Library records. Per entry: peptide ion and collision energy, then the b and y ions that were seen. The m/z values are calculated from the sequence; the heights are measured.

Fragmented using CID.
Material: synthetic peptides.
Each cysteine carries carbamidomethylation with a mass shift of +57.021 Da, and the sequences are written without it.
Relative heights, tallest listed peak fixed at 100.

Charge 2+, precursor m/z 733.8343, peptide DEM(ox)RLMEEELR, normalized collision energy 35
{1292.550, 11%} [b10]
{1222.592, 1%} [y9]
{1179.466, 47%} [b9]
{1075.556, 1%} [y8]
{1050.423, 13%} [b8]
{921.380, 24%} [b7]
{919.455, 19%} [y7]
{806.371, 16%} [y6]
{792.338, 7%} [b6]
{676.321, 100%} [y10^2]
{675.331, 29%} [y5]
{661.297, 10%} [b5]
{611.800, 76%} [y9^2]
{590.236, 5%} [b9^2]
{548.213, 8%} [b4]
{546.288, 31%} [y4]
{538.282, 9%} [y8^2]
{461.194, 2%} [b7^2]
{460.231, 2%} [y7^2]
{417.246, 17%} [y3]
{396.673, 1%} [b6^2]
{392.112, 2%} [b3]
{338.169, 2%} [y5^2]
{331.152, 1%} [b5^2]
{288.203, 66%} [y2]
{245.077, 2%} [b2]

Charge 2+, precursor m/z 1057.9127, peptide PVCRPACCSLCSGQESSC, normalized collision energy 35
{1936.777, 2%} [b17]
{1918.697, 3%} [y16]
{1849.745, 3%} [b16]
{1762.713, 12%} [b15]
{1758.666, 2%} [y15]
{1633.670, 31%} [b14]
{1602.565, 28%} [y14]
{1505.612, 25%} [b13]
{1505.512, 25%} [y13]
{1448.590, 28%} [b12]
{1434.475, 15%} [y12]
{1361.558, 37%} [b11]
{1274.445, 5%} [y11]
{1201.527, 85%} [b10]
{1088.443, 16%} [b9]
{1027.382, 32%} [y9]
{1009.386, 11%} [y17^2]
{1001.411, 27%} [b8]
{968.892, 48%} [b17^2]
{959.852, 55%} [y16^2]
{925.376, 100%} [b16^2]
{914.298, 53%} [y8]
{881.860, 70%} [b15^2]
{841.381, 10%} [b7]
{817.339, 33%} [b14^2]
{754.267, 33%} [y7]
{753.309, 10%} [b13^2]
{681.350, 25%} [b6]
{681.283, 25%} [b11^2]
{667.235, 22%} [y6]
{610.313, 7%} [b5]
{610.214, 7%} [y5]
{601.267, 5%} [b10^2]
{513.260, 24%} [b4]
{482.155, 3%} [y4]
{353.113, 3%} [y3]

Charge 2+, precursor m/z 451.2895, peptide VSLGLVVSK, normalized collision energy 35
{802.503, 29%} [y8]
{755.466, 1%} [b8]
{715.471, 100%} [y7]
{668.434, 4%} [b7]
{602.387, 77%} [y6]
{569.366, 5%} [b6]
{545.366, 12%} [y5]
{470.297, 6%} [b5]
{432.282, 18%} [y4]
{401.755, 3%} [y8^2]
{358.239, 27%} [y7^2]
{357.213, 4%} [b4]
{333.213, 9%} [y3]
{301.697, 1%} [y6^2]
{300.192, 2%} [b3]
{273.186, 1%} [y5^2]
{234.145, 7%} [y2]
{216.644, 1%} [y4^2]
{187.108, 31%} [b2]
{147.113, 1%} [y1]

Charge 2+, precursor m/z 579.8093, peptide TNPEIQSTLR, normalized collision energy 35
{1057.564, 1%} [y9]
{984.500, 1%} [b9]
{943.521, 51%} [y8]
{871.416, 1%} [b8]
{846.468, 1%} [y7]
{770.368, 1%} [b7]
{717.425, 4%} [y6]
{683.336, 2%} [b6]
{604.341, 8%} [y5]
{555.277, 3%} [b5]
{529.285, 1%} [y9^2]
{476.283, 5%} [y4]
{472.264, 100%} [y8^2]
{442.193, 1%} [b4]
{389.251, 1%} [y3]
{313.151, 1%} [b3]
{288.203, 1%} [y2]
{216.098, 10%} [b2]
{175.119, 1%} [y1]

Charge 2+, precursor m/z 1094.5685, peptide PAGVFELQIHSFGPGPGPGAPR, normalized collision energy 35
{1916.965, 10%} [b20]
{1863.950, 5%} [y18]
{1845.928, 1%} [b19]
{1788.907, 1%} [b18]
{1716.882, 6%} [y17]
{1691.854, 6%} [b17]
{1634.833, 2%} [b16]
{1587.839, 19%} [y16]
{1537.780, 10%} [b15]
{1480.758, 2%} [b14]
{1474.755, 24%} [y15]
{1383.706, 23%} [b13]
{1346.696, 43%} [y14]
{1326.684, 28%} [b12]
{1233.612, 100%} [y13]
{1179.616, 22%} [b11]
{1096.553, 2%} [y12]
{1046.042, 6%} [y21^2]
{1010.524, 19%} [y20^2]
{1009.521, 36%} [y11]
{1007.513, 3%} [b21^2]
{982.013, 5%} [y19^2]
{955.525, 26%} [b9]
{932.479, 9%} [y18^2]
{923.468, 3%} [b19^2]
{862.453, 57%} [y10]
{858.944, 4%} [y17^2]
{842.441, 21%} [b8]
{805.432, 39%} [y9]
{794.423, 1%} [y16^2]
{769.394, 2%} [b15^2]
{740.883, 2%} [b14^2]
{737.881, 1%} [y15^2]
{714.382, 9%} [b7]
{708.379, 5%} [y8]
{692.356, 1%} [b13^2]
{673.852, 1%} [y14^2]
{651.357, 14%} [y7]
{617.310, 3%} [y13^2]
{601.298, 8%} [b6]
{590.311, 1%} [b11^2]
{554.305, 3%} [y6]
{548.780, 1%} [y12^2]
{505.264, 1%} [y11^2]
{497.283, 6%} [y5]
{472.255, 4%} [b5]
{400.230, 1%} [y4]
{343.209, 1%} [y3]
{325.187, 2%} [b4]

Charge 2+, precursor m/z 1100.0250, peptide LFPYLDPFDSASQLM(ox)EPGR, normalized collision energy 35
{1967.910, 1%} [b17]
{1938.890, 1%} [y17]
{1870.857, 2%} [b16]
{1841.837, 1%} [y16]
{1741.814, 1%} [b15]
{1678.774, 3%} [y15]
{1594.779, 1%} [b14]
{1565.690, 12%} [y14]
{1481.695, 2%} [b13]
{1450.663, 35%} [y13]
{1353.636, 2%} [b12]
{1353.610, 2%} [y12]
{1266.604, 2%} [b11]
{1206.542, 3%} [y11]
{1195.567, 1%} [b10]
{1108.535, 1%} [b9]
{1091.515, 4%} [y10]
{1043.483, 3%} [y18^2]
{1004.483, 3%} [y9]
{993.508, 2%} [b8]
{969.949, 100%} [y17^2]
{933.446, 7%} [y8]
{921.422, 1%} [y16^2]
{846.440, 2%} [b7]
{846.414, 2%} [y7]
{839.891, 1%} [y15^2]
{783.349, 1%} [y14^2]
{749.387, 4%} [b6]
{725.835, 2%} [y13^2]
{718.355, 4%} [y6]
{677.309, 1%} [y12^2]
{634.360, 3%} [b5]
{605.271, 3%} [y5]
{603.775, 1%} [y11^2]
{546.261, 1%} [y10^2]
{521.276, 1%} [b4]
{458.236, 3%} [y4]
{358.213, 1%} [b3]
{329.193, 3%} [y3]

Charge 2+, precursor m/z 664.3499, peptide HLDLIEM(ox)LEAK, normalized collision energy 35
{1190.634, 18%} [y10]
{1181.587, 9%} [b10]
{1110.550, 27%} [b9]
{1077.550, 100%} [y9]
{981.507, 7%} [b8]
{962.523, 23%} [y8]
{868.423, 8%} [b7]
{849.439, 24%} [y7]
{736.355, 23%} [y6]
{721.388, 10%} [b6]
{607.312, 9%} [y5]
{595.820, 1%} [y10^2]
{592.345, 22%} [b5]
{591.297, 1%} [b10^2]
{555.779, 2%} [b9^2]
{539.278, 1%} [y9^2]
{491.257, 1%} [b8^2]
{481.765, 1%} [y8^2]
{479.261, 16%} [b4]
{460.277, 4%} [y4]
{434.715, 1%} [b7^2]
{425.223, 1%} [y7^2]
{368.681, 1%} [y6^2]
{366.177, 13%} [b3]
{361.198, 1%} [b6^2]
{347.193, 3%} [y3]
{304.160, 2%} [y5^2]
{296.676, 1%} [b5^2]
{251.150, 41%} [b2]
{218.150, 9%} [y2]

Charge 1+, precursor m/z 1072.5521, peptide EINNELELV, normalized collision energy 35
{955.473, 100%} [b8]
{842.389, 50%} [b7]
{830.425, 3%} [y7]
{716.383, 1%} [y6]
{713.346, 19%} [b6]
{602.340, 1%} [y5]
{600.262, 17%} [b5]
{473.297, 1%} [y4]
{471.220, 4%} [b4]
{360.213, 1%} [y3]
{357.177, 2%} [b3]